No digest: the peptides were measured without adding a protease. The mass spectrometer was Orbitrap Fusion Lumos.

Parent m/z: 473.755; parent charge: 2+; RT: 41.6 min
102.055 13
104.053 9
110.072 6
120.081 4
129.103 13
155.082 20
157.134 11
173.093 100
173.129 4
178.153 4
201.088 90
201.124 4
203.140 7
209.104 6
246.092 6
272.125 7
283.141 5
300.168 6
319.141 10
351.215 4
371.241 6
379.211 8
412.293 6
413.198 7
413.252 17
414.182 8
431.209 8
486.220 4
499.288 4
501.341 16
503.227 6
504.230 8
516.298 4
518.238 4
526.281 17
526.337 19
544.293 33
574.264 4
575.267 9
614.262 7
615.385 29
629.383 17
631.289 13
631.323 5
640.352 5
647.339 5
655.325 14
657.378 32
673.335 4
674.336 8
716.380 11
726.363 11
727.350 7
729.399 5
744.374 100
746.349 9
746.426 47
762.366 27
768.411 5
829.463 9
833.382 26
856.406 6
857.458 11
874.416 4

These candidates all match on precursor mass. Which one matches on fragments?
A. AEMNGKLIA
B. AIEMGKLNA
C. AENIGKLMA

Answer: A (AEMNGKLIA). How many b and y ions match? 8 for A, 1 for B and 3 for C.

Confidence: 0.99
Peak annotations: 203.140 is y2+; 501.341 is y5+; 615.385 is y6+; 746.426 is y7+; 201.088 is b2+; 631.289 is b6+; 744.374 is b7+; 857.458 is b8+; 729.399 is y7-NH3+; 614.262 is b6-NH3+; 726.363 is b7-H2O+; 727.350 is b7-NH3+; 173.093 is a2+; 716.380 is a7+; 829.463 is a8+; 246.092 is internal MN; 300.168 is internal NGK; 412.293 is internal GKLI; 413.252 is internal NGKL; 431.209 is internal MNGK; 102.055 is immonium E; 104.053 is immonium M